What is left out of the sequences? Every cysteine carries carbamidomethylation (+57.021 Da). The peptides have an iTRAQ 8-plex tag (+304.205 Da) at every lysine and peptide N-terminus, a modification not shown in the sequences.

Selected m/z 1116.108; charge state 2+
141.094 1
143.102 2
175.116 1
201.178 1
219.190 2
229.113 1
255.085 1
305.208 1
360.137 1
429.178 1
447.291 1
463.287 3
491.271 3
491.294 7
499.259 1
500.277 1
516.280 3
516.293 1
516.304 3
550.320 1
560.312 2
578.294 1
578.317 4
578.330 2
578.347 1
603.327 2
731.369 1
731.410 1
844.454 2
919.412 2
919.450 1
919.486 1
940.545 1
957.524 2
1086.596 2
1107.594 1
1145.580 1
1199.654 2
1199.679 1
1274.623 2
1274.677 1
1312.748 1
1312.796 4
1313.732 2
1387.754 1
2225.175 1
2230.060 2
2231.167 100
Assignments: {"y1 +R": 175.116, "y4 +PPF": 516.293, "y5 +S": 603.327, "y6 +Q": 731.369, "y7 +L": 844.454, "y9 +EL": 1086.596, "y10 +L": 1199.679, "y11 +I": 1312.748, "b1 +W": 491.294, "b2 +S": 578.330, "b5 +PED": 919.450, "b8 +ILE": 1274.677, "b9 +L": 1387.754, "y4-NH3": 499.259, "b2-H2O": 560.312, "a2": 550.320, "p-NH3 2+": 1107.594}
Sequence: WSPEDILELLQSPPFR
Reliability: 99%
Mods: only the fixed ones; Elemental formula: C97[13C]7H159N24[15N]O29; Share of listed intensity explained: 17%; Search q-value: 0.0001; Organism: Arachis hypogaea

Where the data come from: The sample was taken from Arachis hypogaea. Sample conditions: run type: fraction series; material: shell; extract: high-pH reversed-phase peptide fraction; itraq channels: mixed treatment conditions. Digestion of the proteins employed trypsin. Analysis was carried out on TripleTOF 5600.